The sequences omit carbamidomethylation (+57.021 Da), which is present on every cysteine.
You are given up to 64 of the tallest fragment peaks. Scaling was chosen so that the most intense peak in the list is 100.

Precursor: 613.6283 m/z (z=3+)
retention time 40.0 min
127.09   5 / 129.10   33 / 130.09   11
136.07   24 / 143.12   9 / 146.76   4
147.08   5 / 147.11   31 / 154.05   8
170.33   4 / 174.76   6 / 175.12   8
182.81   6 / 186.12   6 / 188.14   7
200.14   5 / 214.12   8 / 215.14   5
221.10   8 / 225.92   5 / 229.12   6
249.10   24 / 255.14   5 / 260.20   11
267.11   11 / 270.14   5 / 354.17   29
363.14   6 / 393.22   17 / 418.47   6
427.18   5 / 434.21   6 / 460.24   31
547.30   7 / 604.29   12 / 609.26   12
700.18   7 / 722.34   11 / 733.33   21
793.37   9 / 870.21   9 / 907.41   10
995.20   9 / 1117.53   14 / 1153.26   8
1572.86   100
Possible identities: {"EHNVELPIM(+15.99)YHPTDK": "probable, 90%"}
Theoretical neutral mass: 1837.8669 Da | Precursor mass error: -2.1 ppm | Intensity explained: 37% | Bond coverage: 6 of 14 | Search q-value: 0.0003 | Species: Schistosoma mansoni | Measured neutral mass: 1837.863 Da
Fragment assignments:
mz,ion
129.10,y1-H2O
130.09,y1-NH3
136.07,immonium Y
147.11,y1
249.10,b2-H2O
267.11,b2
363.14,b3-H2O
460.24,y4
609.26,b5
722.34,b6
907.41,y7
1117.53,y9

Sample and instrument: organism=Schistosoma mansoni. Dissected worm fragments were sonicated, denatured with RapiGest, reduced, alkylated and trypsin-digested; 700 ng of peptides per run were separated over a 90 min gradient on a Q Exactive HF in positive mode with Top16 DDA. Conditions of this sample: material: esophageal fragment of adult worm; time: adult, 45 days after mouse infection. The enzyme used for digestion was trypsin. Note that the instrument was Q Exactive HF.